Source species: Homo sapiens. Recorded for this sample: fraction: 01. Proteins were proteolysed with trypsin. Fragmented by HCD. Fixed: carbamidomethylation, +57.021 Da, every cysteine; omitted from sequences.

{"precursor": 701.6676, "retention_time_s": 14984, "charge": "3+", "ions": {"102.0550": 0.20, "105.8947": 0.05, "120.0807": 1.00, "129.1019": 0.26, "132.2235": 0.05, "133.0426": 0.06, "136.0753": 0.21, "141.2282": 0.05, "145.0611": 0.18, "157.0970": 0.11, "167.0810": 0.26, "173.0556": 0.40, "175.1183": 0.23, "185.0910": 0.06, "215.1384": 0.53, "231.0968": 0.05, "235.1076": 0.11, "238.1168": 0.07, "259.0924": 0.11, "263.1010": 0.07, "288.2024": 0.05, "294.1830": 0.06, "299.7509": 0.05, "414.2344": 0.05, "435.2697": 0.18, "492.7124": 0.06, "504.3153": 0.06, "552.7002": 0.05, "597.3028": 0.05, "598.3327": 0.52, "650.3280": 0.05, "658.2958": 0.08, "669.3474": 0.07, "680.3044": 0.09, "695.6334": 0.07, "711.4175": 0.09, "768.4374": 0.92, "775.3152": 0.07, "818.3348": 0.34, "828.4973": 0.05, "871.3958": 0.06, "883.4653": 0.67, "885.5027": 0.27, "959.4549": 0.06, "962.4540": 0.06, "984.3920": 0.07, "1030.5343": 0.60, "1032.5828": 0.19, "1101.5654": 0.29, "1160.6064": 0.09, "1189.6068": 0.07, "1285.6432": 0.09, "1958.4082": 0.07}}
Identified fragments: y1 +R = 175.1183; y2 +L = 288.2024; y3 +F = 435.2697; y4 +Y = 598.3327; y5 +L = 711.4175; y6 +G = 768.4374; y7 +D = 883.4653; y8 +F = 1030.5343; y9 +A = 1101.5654; y11 +PS = 1285.6432; b1 +(+43.01)-E = 173.0556; b3 +IK = 414.2344; b5 +DE = 658.2958; b6 +C = 818.3348; a1 = 145.0611; internal-PS-CO = 157.0970; internal-PS-H2O = 167.0810; internal-PS = 185.0910; internal-FD-CO = 235.1076; internal-FD = 263.1010; imm. E = 102.0550; imm. F = 120.0807; imm. C(cam) = 133.0426; imm. Y = 136.0753
Candidates:
* (+43.01)-EIKDECPSAFDGLYFLR, 0.99
Mods: carbamylation on the N-terminus
Chemical formula: C94H139N23O30S
Calculated mass: 2101.9779 Da
Share of listed intensity explained: 71%
Source protein: Intelectin-1 (ITLN1, Q8WWA0)
Neutral mass: 2101.981 Da
Order not fixed by the main ion series: I2-K3, D4-E5, P7-S8